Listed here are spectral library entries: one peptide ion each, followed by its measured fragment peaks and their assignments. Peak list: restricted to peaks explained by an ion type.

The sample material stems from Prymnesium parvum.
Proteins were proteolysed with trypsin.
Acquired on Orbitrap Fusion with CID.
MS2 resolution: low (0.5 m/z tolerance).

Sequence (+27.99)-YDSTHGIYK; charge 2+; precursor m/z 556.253
307.13 / 0.29 [b2+]
310.20 / 0.71 [y2+]
366.18 / 0.11 [a3+]
376.15 / 0.32 [b3-H2O+]
394.18 / 0.17 [b3+]
403.20 / 0.64 [y7++]
423.27 / 0.13 [y3+]
460.76 / 0.15 [y8++]
477.15 / 0.29 [b4-H2O+]
480.28 / 0.97 [y4+]
547.28 / 1.00 [prec-H2O++]
617.33 / 0.82 [y5+]
618.33 / 0.27 [y5+ isotope]
632.27 / 0.29 [b5+]
689.27 / 0.28 [b6+]
718.41 / 0.44 [y6+]
719.44 / 0.14 [y6+ isotope]
784.44 / 0.29 [b7-H2O+]
802.39 / 0.92 [b7+]
803.34 / 0.44 [b7+ isotope]
805.41 / 0.39 [y7+]
806.48 / 0.13 [y7+ isotope]
965.46 / 0.62 [b8+]
966.45 / 0.32 [b8+ isotope]
Match probability: 90%

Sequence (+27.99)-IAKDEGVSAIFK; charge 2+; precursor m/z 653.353
294.17 / 0.22 [y2+]
323.15 / 0.12 [b3-H2O+]
407.23 / 0.10 [y3+]
456.26 / 0.35 [b4+]
460.25 / 0.09 [y4-H2O+]
547.30 / 0.31 [y10++ or y5-H2O+]
565.36 / 0.41 [y5+]
580.35 / 0.14 [b11++]
582.79 / 0.14 [y11++]
585.23 / 0.15 [b5+]
644.35 / 0.59 [prec-H2O++]
664.49 / 0.11 [y6+]
721.52 / 0.42 [y7+]
723.44 / 0.17 [b7-H2O+]
741.40 / 0.13 [b7+]
850.55 / 0.39 [y8+]
899.37 / 0.15 [b9+]
965.49 / 1.00 [y9+]
994.58 / 0.10 [b10-H2O+]
1012.54 / 0.12 [b10+]
1093.65 / 0.09 [y10+]
Match probability: 90%

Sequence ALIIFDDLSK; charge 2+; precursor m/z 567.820
185.15 / 0.27 [b2+]
298.24 / 0.65 [b3+]
383.29 / 0.08 [a4+]
411.30 / 0.61 [b4+]
412.41 / 0.08 [b4+ isotope]
462.21 / 0.06 [y4+]
475.70 / 0.23 [y8++]
558.33 / 0.28 [b5+]
558.87 / 0.24 [prec-H2O++]
577.35 / 0.18 [y5+]
578.37 / 0.09 [y5+ isotope]
673.38 / 0.06 [b6+]
724.37 / 0.79 [y6+]
725.42 / 0.18 [y6+ isotope]
837.46 / 1.00 [y7+]
838.42 / 0.41 [y7+ isotope]
901.64 / 0.06 [b8+]
950.54 / 0.79 [y8+]
951.46 / 0.24 [y8+ isotope]
Match probability: 99%